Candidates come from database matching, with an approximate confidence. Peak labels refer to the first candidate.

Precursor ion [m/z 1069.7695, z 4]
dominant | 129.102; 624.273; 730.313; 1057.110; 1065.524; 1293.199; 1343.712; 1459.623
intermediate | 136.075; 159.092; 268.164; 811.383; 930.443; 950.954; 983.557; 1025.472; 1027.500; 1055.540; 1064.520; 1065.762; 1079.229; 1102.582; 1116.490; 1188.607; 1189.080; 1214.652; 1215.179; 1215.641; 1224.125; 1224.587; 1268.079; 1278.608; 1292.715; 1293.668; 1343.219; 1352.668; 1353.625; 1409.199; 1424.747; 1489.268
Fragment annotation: y(8) (930.443), y(10) +GE (1116.490), y(11)²⁺ +M (624.273), y(13) +PD (1459.623), y(13)²⁺ (730.313), y(18)²⁺ (950.954), y(20)²⁺ +KV (1064.520), y(24)²⁺ (1278.608), b(15)²⁺ (811.383), b(19)²⁺ (1025.472), b(22)²⁺ +VKV (1188.607), b(23)²⁺ +A (1224.125), b(26)²⁺ +SVA (1352.668), b(27)²⁺ +I (1409.199), b(38)³⁺ (1353.625), y(1)-H2O (129.102), y(20)-H2O²⁺ (1055.540), b(3)-H2O (268.164), parent-NH3⁴⁺ (1065.524), Imm-Y (136.075)
Call: ATLYFPAREEDEAAGVEEAVKVASVAIPDMGEHDVMETAK [0.90]
Modified residues: none
Calculated mass: 4275.0352 Da
Matched intensity: 58%
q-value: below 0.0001
Protein match: DNA topoisomerase (Amuc_0898, B2UQJ6)
Organism: Akkermansia muciniphila
Neutral mass: 4275.049 Da

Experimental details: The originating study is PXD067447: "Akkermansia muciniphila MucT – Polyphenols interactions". Sample from Akkermansia muciniphila ATCC BAA-835. Sample details: strain: MucT (ATCC BAA-835); material: cells; medium: basal medium; treatment: vehicle control; time: 12 h. Digestion was done with trypsin. Tandem mass spectra were obtained on Orbitrap Exploris 480 by means of HCD fragmentation.